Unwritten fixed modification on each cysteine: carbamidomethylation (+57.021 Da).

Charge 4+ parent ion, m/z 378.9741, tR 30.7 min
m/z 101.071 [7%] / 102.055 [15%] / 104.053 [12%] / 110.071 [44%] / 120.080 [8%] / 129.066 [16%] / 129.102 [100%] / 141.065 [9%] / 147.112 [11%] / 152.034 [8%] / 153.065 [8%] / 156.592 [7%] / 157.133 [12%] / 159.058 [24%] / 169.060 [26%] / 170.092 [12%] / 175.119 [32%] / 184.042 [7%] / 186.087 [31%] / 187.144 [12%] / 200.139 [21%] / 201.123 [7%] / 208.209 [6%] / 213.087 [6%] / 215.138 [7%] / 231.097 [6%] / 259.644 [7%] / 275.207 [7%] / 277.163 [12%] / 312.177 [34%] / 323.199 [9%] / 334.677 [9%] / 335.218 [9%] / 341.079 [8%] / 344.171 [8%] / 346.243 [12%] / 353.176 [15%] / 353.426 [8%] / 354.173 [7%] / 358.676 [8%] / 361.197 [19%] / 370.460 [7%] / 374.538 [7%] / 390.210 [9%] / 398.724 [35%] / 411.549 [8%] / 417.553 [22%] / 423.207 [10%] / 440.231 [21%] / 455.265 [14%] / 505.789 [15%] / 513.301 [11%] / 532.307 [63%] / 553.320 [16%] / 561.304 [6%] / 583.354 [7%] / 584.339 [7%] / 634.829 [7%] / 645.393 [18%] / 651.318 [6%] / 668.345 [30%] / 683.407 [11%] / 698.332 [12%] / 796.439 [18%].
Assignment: GQVAKLEAALGEAKK (confidence 0.90)
Modifications: none; Elemental formula: C66H117N19O21; Backbone bonds with an ion: 6 of 14; Protein's organism: Homo sapiens; Precursor neutral mass: 1511.867 Da; Residues the ladder does not order: G1-Q2, V3-A9, G11-E12
Annotation: 129.102 = y1-18, 532.307 = y5, 186.087 = b2, 169.060 = b2-17, 645.393 = y6, 102.055 = E immonium, 346.243 = y3, 147.112 = y1, 323.199 = y6^2, 275.207 = y2, 101.071 = Q immonium

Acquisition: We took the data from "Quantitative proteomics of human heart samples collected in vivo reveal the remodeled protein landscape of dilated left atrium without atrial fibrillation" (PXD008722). The sample is from Homo sapiens. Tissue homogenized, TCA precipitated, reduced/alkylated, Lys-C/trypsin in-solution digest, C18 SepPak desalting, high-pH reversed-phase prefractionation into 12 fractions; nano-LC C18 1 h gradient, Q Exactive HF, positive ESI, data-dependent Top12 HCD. The sample: material: right atrium biopsy; clinical group: mitral valve regurgitation; fraction: 12. The proteins were cleaved with trypsin. Acquired with HCD fragmentation.